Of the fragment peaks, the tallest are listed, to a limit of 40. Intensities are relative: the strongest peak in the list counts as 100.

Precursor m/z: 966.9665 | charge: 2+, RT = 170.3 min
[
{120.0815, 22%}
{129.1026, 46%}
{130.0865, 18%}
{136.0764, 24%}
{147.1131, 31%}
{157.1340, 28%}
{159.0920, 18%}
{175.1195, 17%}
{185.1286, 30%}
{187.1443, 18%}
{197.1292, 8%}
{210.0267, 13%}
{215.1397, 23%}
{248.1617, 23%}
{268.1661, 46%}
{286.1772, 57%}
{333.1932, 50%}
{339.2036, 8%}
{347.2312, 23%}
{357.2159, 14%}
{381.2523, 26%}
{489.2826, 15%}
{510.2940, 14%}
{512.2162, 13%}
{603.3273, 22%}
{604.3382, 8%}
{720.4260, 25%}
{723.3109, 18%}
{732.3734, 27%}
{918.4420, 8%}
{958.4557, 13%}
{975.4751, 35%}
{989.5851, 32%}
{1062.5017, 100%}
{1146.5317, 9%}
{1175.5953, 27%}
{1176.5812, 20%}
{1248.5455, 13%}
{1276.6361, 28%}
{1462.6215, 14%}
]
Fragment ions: y1-H2O+ 129.1026, y1-NH3+ 130.0865, y1+ 147.1131, immonium W 159.0920, internal-TI-CO 187.1443, internal-TI-H2O 197.1292, internal-TI 215.1397, y2+ 333.1932, y4+ 489.2826, b5-NH3+ 512.2162, y5+ 603.3273, y6+ 732.3734, y7+ 918.4420, b9+ 958.4557, y8+ 975.4751, y9+ 1062.5017, y10+ 1175.5953, y11+ 1276.6361
Likeliest peptide: VSNNNQTISGWENGVWK
How sure: 99%
Modified residues: none
Formula: C84H125N25O28
Calculated monoisotopic mass: 1931.9126 Da
Precursor error: +3.0 ppm
Intensity explained: 51%
Bond coverage: 10 of 16
Source protein: Peptide-N(4)-(N-acetyl-beta-glucosaminyl)asparagine amidase (NGLY1, Q96IV0)
Position in protein: 507-523
Protein's organism: Homo sapiens
Measured neutral mass: 1931.918 Da

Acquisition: Species of origin: Homo sapiens. Recorded for this sample: material: cell line; strain: PEO1. Digested with trypsin. Method used for fragmentation: HCD.